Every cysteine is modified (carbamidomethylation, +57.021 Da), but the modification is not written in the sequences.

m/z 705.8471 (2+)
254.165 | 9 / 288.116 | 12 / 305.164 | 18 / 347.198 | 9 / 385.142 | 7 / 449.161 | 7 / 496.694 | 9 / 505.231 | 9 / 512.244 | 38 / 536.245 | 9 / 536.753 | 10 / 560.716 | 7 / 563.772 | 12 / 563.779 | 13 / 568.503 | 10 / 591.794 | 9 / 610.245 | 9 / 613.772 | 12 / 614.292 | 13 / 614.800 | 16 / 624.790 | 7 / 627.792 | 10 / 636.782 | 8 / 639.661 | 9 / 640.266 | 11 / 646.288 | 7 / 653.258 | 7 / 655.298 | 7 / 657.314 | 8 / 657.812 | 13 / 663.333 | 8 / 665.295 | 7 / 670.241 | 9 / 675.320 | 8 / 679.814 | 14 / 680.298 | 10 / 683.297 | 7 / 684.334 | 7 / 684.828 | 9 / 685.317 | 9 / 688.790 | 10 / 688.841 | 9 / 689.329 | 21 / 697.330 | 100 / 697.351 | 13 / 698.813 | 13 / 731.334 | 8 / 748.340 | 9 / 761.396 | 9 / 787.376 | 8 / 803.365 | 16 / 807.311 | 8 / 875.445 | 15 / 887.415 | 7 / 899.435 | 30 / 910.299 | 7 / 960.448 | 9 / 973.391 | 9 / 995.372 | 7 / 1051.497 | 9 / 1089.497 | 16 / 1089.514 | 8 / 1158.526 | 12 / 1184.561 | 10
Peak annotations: y7+ 899.44; y10++ 657.31; b2+ 254.17; b4+ 512.24; b6+ 787.38; b9+ 1089.50; y2-NH3+ 305.16; b9-H2O++ 536.25; precursor-NH3++ 697.33
Peptide call: PREEQFNSTFR (confidence 95%)
Modified residues: none
Matched intensity: 30%
Backbone bonds with an ion: 5 of 10
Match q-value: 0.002
Measured neutral mass: 1409.680 Da

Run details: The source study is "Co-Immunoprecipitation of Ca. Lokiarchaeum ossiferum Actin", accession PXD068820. This one is from Candidatus Lokiarchaeum ossiferum. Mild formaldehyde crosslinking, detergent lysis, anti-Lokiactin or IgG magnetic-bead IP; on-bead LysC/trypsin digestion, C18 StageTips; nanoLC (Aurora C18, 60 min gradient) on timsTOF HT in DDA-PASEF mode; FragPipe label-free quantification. Experimental condition: material: formaldehyde-crosslinked cell lysate; treatment: IgG beads (control); extract: immunoprecipitation, on-bead digest. Proteolytic enzyme: trypsin. The measurements were made on timsTOF HT.